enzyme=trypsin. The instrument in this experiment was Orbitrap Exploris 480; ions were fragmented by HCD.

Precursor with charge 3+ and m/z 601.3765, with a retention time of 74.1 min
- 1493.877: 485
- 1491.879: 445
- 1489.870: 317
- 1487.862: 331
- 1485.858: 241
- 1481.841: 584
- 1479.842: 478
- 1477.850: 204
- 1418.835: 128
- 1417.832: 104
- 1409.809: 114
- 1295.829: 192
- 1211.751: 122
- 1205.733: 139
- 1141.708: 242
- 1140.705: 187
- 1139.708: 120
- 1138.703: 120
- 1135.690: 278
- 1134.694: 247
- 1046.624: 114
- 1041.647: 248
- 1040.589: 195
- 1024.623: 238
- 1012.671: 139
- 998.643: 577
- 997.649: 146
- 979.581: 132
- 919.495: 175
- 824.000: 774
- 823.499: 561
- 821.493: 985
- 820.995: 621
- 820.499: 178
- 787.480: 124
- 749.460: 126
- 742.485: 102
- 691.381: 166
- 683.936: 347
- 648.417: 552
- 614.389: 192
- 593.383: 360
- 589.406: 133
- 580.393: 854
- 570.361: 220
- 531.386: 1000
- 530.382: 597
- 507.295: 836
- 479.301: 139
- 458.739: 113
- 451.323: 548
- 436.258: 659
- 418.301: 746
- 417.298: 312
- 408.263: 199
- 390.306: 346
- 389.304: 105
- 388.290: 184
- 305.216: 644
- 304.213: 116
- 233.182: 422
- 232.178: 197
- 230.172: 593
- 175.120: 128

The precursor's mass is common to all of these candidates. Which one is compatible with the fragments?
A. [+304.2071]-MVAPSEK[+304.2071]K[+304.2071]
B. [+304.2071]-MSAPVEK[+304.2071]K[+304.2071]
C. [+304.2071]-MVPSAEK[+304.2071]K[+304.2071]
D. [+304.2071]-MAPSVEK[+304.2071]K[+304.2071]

Final answer: D, [+304.2071]-MAPSVEK[+304.2071]K[+304.2071].

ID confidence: confident
Peak annotations: 451.323 (y1+); 1012.671 (y3+); 1295.829 (y6+); 648.417 (y6++); 683.936 (y7++); 436.258 (b1+); 507.295 (b2+); 691.381 (b4+); 919.495 (b6+); 408.263 (a1+); 479.301 (a2+); 305.216 (cleaved tag)